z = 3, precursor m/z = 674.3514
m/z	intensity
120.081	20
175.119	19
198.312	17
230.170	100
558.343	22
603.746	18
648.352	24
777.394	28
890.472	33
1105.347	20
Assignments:
- y1, 175.119
- cleaved tag, 230.170
- b4, 558.343
- y5, 648.352
- y6, 777.394
- y7, 890.472
Peptide: [TMT6plex]-GLGTDEESLIEILC[Carbamidomethyl]SR
P(correct): 90%
Close rivals: none found
Chemical formula: C82[13C]4H146N21[15N]O31S; Calculated mass: 2020.0350 Da; Precursor error: -1.3 ppm; Matched intensity: 75%; Bonds covered: 5 of 15; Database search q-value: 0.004; Observed mass: 2020.032 Da

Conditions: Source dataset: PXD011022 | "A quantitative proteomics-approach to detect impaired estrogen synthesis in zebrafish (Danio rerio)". The sample originates from Danio rerio. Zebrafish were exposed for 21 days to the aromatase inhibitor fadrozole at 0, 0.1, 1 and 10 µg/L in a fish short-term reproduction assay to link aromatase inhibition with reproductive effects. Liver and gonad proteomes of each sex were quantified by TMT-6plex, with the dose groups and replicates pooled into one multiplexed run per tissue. Conditions of this sample: material: testis; time: 21 days exposure. Digestion protease: trypsin. Spectrometer: Q Exactive.